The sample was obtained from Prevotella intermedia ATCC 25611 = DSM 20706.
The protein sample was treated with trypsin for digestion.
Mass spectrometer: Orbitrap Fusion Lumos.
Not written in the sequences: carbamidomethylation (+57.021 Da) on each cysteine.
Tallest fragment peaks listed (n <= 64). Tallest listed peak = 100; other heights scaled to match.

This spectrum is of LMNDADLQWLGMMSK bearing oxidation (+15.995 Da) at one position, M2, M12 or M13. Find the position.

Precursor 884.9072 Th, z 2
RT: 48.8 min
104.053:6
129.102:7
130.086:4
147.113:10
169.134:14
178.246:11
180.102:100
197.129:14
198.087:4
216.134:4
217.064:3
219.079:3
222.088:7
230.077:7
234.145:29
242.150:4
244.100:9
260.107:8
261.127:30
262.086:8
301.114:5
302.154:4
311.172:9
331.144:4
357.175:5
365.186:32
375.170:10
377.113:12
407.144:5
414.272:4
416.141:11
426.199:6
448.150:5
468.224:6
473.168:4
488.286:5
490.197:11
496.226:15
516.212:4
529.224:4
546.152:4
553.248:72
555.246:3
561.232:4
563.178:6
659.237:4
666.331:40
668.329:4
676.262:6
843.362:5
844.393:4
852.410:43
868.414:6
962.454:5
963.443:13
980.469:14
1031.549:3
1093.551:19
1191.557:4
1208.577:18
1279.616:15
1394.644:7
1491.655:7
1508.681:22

The modified residue is M2: LM[+15.9949]NDADLQWLGMMSK. Localization to M2 is in line with y5 at 553.248, y6 at 666.331 and y7 at 852.410; localization to M12 is not. A modification at M2 accounts for y5 at 553.248, y6 at 666.331 and y7 at 852.410, whereas one at M13 does not.

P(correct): 0.99
Assignments:
- imm(M), 104.053
- y1-H2O, 129.102
- y1-NH3, 130.086
- y1, 147.113
- b2-CH4SO, 197.129
- y2-H2O, 216.134
- MS internal, 219.079
- ND internal, 230.077
- y2, 234.145
- LQ internal, 242.150
- b2, 261.127
- M[+15.9949]N internal, 262.086
- NDA internal, 301.114
- LGM internal, 302.154
- b3-CH4SO, 311.172
- DLQ internal, 357.175
- y3, 365.186
- b3, 375.170
- M[+15.9949]ND internal, 377.113
- GMMS internal, 407.144
- NDAD internal, 416.141
- b4-CH4SO, 426.199
- M[+15.9949]NDA internal, 448.150
- b4-NH3, 473.168
- b4, 490.197
- y4, 496.226
- y5, 553.248
- b5, 561.232
- b6-NH3, 659.237
- y6, 666.331
- b6, 676.262
- y7, 852.410
- y8-H2O, 962.454
- y8-NH3, 963.443
- y8, 980.469
- y9, 1093.551
- y10-NH3, 1191.557
- y10, 1208.577
- y11, 1279.616
- y12, 1394.644
- y13-NH3, 1491.655
- y13, 1508.681